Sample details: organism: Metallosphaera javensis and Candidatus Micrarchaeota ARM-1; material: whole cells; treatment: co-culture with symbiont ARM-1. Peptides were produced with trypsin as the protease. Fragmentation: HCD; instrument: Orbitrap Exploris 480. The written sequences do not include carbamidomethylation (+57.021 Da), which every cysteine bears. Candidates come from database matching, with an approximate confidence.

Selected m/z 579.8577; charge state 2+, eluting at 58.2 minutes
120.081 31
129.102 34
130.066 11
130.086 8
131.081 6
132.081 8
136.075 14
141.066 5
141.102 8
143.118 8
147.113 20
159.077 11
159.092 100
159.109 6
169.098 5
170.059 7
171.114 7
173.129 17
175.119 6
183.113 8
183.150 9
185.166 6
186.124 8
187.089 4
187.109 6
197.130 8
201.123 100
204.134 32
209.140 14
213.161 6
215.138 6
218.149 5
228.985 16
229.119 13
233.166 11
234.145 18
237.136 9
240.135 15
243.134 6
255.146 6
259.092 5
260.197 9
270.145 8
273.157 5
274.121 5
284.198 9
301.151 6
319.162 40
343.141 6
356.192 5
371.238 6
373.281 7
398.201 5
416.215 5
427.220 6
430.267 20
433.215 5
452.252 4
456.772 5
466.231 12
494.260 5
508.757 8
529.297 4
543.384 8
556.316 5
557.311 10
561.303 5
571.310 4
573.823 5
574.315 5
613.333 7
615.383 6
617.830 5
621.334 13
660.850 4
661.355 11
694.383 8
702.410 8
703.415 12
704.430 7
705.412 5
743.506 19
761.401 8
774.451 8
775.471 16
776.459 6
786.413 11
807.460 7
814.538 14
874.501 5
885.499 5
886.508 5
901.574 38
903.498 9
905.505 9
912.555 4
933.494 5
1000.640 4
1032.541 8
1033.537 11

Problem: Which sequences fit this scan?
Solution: GTVSASLGLILK
Probability correct: 99%

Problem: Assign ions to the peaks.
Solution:
129.10: y1-H2O
130.09: y1-NH3
131.08: a2
141.07: b2-H2O
147.11: y1
159.08: b2
240.14: b3-H2O
260.20: y2
373.28: y3
398.20: b5-H2O
416.22: b5
543.38: y5
743.51: y7
814.54: y8
901.57: y9
1000.64: y10

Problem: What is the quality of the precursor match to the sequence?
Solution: Calc. m/z 579.8583, error -1.0 ppm.

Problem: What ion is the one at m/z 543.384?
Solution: The peak at m/z 543.384 belongs to y5, i.e. the last 5 residues (GLILK), charge 1+.

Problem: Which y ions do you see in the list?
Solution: y1, y2, y3, y5, y7, y8, y9 and y10.